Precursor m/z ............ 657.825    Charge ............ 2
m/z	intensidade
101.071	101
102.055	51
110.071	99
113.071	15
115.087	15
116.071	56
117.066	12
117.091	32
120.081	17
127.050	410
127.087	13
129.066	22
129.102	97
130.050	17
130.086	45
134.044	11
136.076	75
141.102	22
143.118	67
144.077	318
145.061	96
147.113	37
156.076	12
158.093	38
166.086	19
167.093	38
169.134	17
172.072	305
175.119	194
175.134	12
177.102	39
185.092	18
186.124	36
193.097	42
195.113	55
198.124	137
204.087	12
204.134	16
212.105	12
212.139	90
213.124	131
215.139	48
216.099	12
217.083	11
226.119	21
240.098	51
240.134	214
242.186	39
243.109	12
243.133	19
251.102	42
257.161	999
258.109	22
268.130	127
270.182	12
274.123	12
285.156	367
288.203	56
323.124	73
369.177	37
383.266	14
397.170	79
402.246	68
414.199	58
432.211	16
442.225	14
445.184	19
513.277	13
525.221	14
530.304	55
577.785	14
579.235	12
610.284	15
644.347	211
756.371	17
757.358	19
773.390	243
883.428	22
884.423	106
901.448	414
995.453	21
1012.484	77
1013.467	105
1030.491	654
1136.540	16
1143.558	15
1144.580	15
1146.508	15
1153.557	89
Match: [+57.0215]-NLEQENQNLR
Match probability: 80%
Alternative assignments: none
Fragment ions: 257.161 a2; 1030.491 y8; 901.448 y7; 285.156 b2; 144.077 a1; 172.072 b1; 773.390 y6; 644.347 y5; 175.119 y1; 268.130 b2-NH3; 884.423 y7-NH3; 1013.467 y8-NH3; 101.071 immonium Q; 397.170 b3-NH3; 1012.484 y8-H2O; 402.246 y3; 414.199 b3; 288.203 y2; 530.304 y4; 102.055 immonium E; 240.098 EQ-H2O internal; 215.139 LE-CO internal; 158.093 y1-NH3; 258.109 EQ internal; 243.133 LE internal; 756.371 y6-NH3; 442.225 y7-H2O^2; 513.277 y4-NH3; 243.109 NQ internal

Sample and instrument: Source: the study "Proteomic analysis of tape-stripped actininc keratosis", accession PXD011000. Organism of origin: Homo sapiens. Conditions of this sample: material: skin stratum corneum (tape strip); clinical group: normal skin. The digest was prepared with trypsin. Measured on Q Exactive (HCD).